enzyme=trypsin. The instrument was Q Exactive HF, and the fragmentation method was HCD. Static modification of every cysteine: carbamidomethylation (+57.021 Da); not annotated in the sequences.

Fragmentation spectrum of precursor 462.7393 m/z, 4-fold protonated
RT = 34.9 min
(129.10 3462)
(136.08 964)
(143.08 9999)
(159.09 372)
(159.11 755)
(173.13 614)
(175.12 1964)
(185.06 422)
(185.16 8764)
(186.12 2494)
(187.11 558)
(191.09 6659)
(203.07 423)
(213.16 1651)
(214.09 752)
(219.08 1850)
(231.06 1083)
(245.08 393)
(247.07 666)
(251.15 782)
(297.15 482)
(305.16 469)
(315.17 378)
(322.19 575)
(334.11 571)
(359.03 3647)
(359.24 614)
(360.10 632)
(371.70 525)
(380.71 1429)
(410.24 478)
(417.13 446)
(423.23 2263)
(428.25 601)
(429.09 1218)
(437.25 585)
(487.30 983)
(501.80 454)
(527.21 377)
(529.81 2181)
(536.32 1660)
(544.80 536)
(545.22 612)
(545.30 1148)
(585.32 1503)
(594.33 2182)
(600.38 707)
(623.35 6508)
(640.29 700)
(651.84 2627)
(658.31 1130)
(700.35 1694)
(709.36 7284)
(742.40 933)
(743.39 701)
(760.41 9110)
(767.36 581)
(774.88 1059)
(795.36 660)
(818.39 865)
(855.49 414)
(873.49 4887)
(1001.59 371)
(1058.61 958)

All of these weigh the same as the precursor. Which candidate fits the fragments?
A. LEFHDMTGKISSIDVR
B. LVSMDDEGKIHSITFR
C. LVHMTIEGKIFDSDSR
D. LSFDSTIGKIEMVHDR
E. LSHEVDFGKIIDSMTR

Selected: B, LVSMDDEGKIHSITFR.

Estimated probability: 99%
Interpreted peaks: 175.12 is y1; 322.19 is y2; 423.23 is y3; 536.32 is y4; 623.35 is y5; 760.41 is y6; 380.71 is y6^2+; 873.49 is y7; 437.25 is y7^2+; 1001.59 is y8; 1058.61 is y9; 529.81 is y9^2+; 594.33 is y10^2+; 651.84 is y11^2+; 709.36 is y12^2+; 774.88 is y13^2+; 818.39 is y14^2+; 213.16 is b2; 305.16 is y2-17; 742.40 is y6-18; 371.70 is y6-18^2+; 855.49 is y7-18; 428.25 is y7-18^2+; 585.32 is y10-18^2+; 700.35 is y12-18^2+; 185.16 is a2; 159.11 is int. VS-28; 186.12 is int. GK; 187.11 is int. VS; 191.09 is int. SM-28; 203.07 is int. DD-28; 219.08 is int. SM; 231.06 is int. DD; 245.08 is int. DE; 247.07 is int. MD; 251.15 is int. IH; 297.15 is int. EGK-18; 315.17 is int. EGK; 334.11 is int. SMD; 360.10 is int. DDE; 417.13 is int. DDEG